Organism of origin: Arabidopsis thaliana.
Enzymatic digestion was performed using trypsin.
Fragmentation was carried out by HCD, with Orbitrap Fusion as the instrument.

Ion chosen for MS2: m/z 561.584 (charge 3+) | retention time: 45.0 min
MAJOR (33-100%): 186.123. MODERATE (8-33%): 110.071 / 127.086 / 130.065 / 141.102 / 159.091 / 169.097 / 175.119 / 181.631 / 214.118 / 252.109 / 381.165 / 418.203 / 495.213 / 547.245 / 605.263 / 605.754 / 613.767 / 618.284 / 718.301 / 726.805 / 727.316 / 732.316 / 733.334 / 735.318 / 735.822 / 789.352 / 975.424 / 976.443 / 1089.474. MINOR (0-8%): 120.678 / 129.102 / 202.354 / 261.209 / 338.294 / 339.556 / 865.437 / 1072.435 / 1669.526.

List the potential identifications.
NVGWHNWGNAENER
Confidence in the match: 0.99

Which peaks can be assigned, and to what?
y1 175.119, y3 418.203, y4 547.245, y5 618.284, y6 732.316, y7 789.352, y8 975.424, y9 1089.474, y10 2+ 613.767, y12 2+ 735.318, b2 214.118, y9-NH3 1072.435, y10-NH3 2+ 605.263, y12-NH3 2+ 726.805, a2 186.123, int HN 252.109, int GWH 381.165, Imm-H 110.071, Imm-W 159.091

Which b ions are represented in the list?
b2.

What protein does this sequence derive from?
Pectinesterase 31 (PME31, Q9LVQ0), residues 243 to 256 (not unique: other genes encoding it, 1).

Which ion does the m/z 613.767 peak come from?
The signal at m/z 613.767 corresponds to y10 2+, namely the last 10 residues (HNWGNAENER), charge 2+.

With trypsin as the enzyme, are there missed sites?
No.